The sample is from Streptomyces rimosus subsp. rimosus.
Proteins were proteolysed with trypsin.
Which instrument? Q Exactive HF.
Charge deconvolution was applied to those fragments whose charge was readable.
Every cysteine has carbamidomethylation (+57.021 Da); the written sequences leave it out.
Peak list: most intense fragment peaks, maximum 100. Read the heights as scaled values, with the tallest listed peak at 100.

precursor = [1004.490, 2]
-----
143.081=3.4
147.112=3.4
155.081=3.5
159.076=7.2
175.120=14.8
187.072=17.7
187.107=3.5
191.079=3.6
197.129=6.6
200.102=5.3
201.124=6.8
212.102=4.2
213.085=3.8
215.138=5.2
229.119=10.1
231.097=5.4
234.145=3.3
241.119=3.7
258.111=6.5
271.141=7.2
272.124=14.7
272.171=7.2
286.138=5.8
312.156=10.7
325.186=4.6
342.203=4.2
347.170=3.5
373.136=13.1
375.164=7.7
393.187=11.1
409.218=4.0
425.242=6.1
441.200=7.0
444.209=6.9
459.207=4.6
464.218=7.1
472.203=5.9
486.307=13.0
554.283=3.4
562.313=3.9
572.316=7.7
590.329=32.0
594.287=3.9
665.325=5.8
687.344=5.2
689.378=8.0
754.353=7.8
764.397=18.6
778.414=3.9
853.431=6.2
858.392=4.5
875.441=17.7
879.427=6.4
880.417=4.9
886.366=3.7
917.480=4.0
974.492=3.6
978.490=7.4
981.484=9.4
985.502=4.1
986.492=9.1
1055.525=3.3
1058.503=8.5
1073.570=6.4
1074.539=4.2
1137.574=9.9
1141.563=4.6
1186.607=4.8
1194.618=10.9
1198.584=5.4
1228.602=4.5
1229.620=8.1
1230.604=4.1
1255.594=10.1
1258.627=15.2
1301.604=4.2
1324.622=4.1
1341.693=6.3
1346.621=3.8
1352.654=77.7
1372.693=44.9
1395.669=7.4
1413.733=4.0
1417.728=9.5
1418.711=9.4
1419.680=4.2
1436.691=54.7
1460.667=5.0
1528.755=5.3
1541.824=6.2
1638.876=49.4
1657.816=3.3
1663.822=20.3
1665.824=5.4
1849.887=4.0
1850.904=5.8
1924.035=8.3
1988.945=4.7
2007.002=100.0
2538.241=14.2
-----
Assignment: LDLTEPSDGVQVM[Oxidation]TMVTR - 0.45 or LDLTEPSDGVQVMTM[Oxidation]VTR - 0.40
Source protein: Polyketide cyclase (SRIMR7_02440, A0ABY3YTB5)
Position in protein: 194-211
Protein's organism: Streptomyces rimosus
Explained peaks for the first candidate:
| m/z | ion |
|---|---|
| 175.120 | y1 |
| 201.124 | a2 |
| 229.119 | b2 |
| 342.203 | b3 |
| 425.242 | b4-H2O |
| 554.283 | b5-H2O |
| 754.353 | y6 |
| 853.431 | y7 |
| 981.484 | y8 |
| 1137.574 | y10 |
| 1372.693 | y13-CH4SO |
| 1419.680 | y13-NH3 |
| 1436.691 | y13 |